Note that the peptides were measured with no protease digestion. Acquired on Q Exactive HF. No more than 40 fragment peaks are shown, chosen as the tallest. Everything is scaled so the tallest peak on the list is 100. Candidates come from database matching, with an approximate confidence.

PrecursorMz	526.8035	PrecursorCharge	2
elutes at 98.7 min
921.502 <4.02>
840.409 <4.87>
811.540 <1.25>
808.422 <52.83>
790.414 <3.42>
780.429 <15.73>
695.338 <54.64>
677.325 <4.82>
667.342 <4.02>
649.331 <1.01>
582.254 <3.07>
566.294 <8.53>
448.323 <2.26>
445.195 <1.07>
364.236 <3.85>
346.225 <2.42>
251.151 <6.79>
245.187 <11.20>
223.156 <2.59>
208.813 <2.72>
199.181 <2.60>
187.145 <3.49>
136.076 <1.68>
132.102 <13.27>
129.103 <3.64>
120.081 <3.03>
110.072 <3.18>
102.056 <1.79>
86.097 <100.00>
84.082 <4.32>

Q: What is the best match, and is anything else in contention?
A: HLLSDELLL
Confidence in the match: firm, 99%
Alternative assignments: none found

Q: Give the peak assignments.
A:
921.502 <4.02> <b8>
840.409 <4.87> <unknown>
811.540 <1.25> <unknown>
808.422 <52.83> <b7>
790.414 <3.42> <b7-H2O>
780.429 <15.73> <a7>
695.338 <54.64> <b6>
677.325 <4.82> <b6-H2O>
667.342 <4.02> <a6>
649.331 <1.01> <unknown>
582.254 <3.07> <unknown>
566.294 <8.53> <b5>
448.323 <2.26> <unknown>
445.195 <1.07> <internal-LSDE>
364.236 <3.85> <b3>
346.225 <2.42> <b3-H2O>
251.151 <6.79> <b2>
245.187 <11.20> <y2>
223.156 <2.59> <a2>
208.813 <2.72> <unknown>
199.181 <2.60> <unknown>
187.145 <3.49> <unknown>
136.076 <1.68> <unknown>
132.102 <13.27> <y1>
129.103 <3.64> <unknown>
120.081 <3.03> <unknown>
110.072 <3.18> <H immonium>
102.056 <1.79> <E immonium>
86.097 <100.00> <L/I immonium>
84.082 <4.32> <unknown>

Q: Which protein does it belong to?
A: F-box/LRR-repeat protein 3 (FBXL3, Q9UKT7), residues 234 to 242.

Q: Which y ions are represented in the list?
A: y1 and y2.

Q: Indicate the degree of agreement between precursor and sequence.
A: m/z calculated: 526.8030. Resulting error: +1.0 ppm.

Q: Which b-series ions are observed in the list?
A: b2, b3, b5, b6, b7 and b8.